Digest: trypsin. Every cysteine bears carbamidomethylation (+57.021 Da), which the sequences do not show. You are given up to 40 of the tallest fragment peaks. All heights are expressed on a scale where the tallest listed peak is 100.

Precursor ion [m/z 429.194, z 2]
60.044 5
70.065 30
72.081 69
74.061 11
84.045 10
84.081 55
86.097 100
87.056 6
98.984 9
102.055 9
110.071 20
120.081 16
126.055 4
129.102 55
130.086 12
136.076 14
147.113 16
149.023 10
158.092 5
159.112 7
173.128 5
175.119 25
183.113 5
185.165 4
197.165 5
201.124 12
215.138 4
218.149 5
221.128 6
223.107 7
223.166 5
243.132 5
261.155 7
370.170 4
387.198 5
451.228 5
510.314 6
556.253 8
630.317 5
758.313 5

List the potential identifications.
  VSDYMSR 98%

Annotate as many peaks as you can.
60.044,Imm-S
72.081,Imm-V
136.076,Imm-Y
158.092,y1-17
159.112,a2
175.119,y1
556.253,y4
758.313,y6

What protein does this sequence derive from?
NADH dehydrogenase [ubiquinone] 1 beta subcomplex subunit 5, mitochondrial (G4LYK7), residues 66 to 72.